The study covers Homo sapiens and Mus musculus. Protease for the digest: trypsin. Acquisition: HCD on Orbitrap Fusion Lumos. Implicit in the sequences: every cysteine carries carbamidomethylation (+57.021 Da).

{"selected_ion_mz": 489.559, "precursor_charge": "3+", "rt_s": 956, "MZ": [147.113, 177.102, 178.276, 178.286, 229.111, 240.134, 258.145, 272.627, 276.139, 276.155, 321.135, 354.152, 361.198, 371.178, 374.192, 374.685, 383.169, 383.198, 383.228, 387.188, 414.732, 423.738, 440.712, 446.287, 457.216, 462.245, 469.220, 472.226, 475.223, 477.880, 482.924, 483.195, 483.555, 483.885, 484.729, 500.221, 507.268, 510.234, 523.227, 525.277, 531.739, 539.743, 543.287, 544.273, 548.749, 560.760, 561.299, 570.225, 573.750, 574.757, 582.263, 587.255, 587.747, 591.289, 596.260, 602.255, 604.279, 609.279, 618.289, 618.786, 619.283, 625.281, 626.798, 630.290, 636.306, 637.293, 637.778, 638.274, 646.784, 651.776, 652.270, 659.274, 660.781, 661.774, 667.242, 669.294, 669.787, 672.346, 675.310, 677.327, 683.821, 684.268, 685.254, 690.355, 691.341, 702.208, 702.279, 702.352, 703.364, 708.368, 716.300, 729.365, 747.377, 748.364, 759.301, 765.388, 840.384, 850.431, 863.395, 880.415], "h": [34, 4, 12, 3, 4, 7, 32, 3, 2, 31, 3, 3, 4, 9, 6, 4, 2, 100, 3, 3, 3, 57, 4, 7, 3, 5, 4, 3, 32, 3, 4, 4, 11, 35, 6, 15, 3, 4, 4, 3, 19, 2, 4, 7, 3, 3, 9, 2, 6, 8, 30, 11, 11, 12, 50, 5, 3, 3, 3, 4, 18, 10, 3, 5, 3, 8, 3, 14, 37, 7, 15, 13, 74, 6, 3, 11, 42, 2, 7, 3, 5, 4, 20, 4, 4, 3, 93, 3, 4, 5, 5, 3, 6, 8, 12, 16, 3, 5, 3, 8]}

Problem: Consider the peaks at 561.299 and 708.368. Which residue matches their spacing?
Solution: Gap 147.069: phenylalanine (F), residue mass 147.068.

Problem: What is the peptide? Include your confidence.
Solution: {"(carb)-GNRESDGFREEK": 0.90}

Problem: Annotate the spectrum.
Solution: {"y1 +K": 147.113, "y2 +E": 276.155, "y4 +RE": 561.299, "y5 +F": 708.368, "y6 +G": 765.388, "y6²⁺": 383.198, "y7 +D": 880.415, "y7²⁺": 440.712, "y9²⁺ +ES": 548.749, "y10²⁺ +R": 626.798, "y11²⁺ +N": 683.821, "b3 +(carb)-GNR": 371.178, "b4 +E": 500.221, "b5 +S": 587.255, "b6 +D": 702.279, "b7 +G": 759.301, "b9²⁺ +FR": 531.739, "b10²⁺ +E": 596.260, "b11²⁺ +E": 660.781, "y2-H2O": 258.145, "y3-H2O": 387.188, "y4-H2O": 543.287, "y4-NH3": 544.273, "y5-H2O": 690.355, "y5-NH3": 691.341, "y6-H2O": 747.377, "y6-NH3": 748.364, "y6-H2O²⁺": 374.192, "y6-NH3²⁺": 374.685, "y7-NH3": 863.395, "y8-H2O²⁺": 475.223, "y9-H2O²⁺": 539.743, "y10-NH3²⁺": 618.289, "y11-NH3²⁺": 675.310, "b3-NH3": 354.152, "b4-NH3": 483.195, "b5-NH3": 570.225, "b6-H2O": 684.268, "b6-NH3": 685.254, "b9-NH3²⁺": 523.227, "b10-NH3²⁺": 587.747, "b11-H2O²⁺": 651.776, "b11-NH3²⁺": 652.270, "a4": 472.226, "parent-H2O³⁺": 483.555, "parent-NH3³⁺": 483.885, "internal GFR": 361.198, "y10-NH3²⁺ 13C": 618.786}

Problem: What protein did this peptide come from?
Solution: Bcl-2-associated transcription factor 1 (BCLAF1, Q9NYF8, Homo sapiens), residues 446 to 457; the same sequence is also encoded elsewhere (other genes: 1).

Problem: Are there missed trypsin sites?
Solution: 2, after R3 and R9.